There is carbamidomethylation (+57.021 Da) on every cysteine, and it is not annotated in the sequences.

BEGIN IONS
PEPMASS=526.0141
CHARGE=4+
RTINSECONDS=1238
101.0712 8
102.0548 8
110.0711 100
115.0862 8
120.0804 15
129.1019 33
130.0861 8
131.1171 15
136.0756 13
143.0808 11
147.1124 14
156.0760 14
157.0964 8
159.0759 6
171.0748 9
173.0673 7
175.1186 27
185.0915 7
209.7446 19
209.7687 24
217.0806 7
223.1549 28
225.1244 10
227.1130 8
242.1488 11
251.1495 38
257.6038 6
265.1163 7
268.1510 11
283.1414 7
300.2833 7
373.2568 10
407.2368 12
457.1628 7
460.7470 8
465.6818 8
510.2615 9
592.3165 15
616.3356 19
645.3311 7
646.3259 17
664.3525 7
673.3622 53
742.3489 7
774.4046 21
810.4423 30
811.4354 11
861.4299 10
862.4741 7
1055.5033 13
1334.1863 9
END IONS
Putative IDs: {"HLGVQGAM(ox)HVGHSTGGGEVVR": 0.99}
Mass error: -0.5 ppm | Matched intensity: 57% | Backbone bonds with an ion: 12 of 20 | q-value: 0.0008 | Measured neutral mass: 2100.027 Da
Annotation:
ion	m/z
Imm-Q	101.0712
Imm-E	102.0548
Imm-H	110.0711
internal GV-CO	129.1019
internal GV	157.0964
internal TG	159.0759
y1+	175.1186
a2+	223.1549
b2+	251.1495
b5++	268.1510
y3+	373.2568
b4+	407.2368
b6+	592.3165
y6+	616.3356
b7-H2O+	645.3311
y13++	646.3259
y7+	673.3622
y8+	774.4046
y9+	861.4299
y11+	1055.5033

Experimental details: Proteins were subjected to digestion with trypsin. Run on Q Exactive HF-X.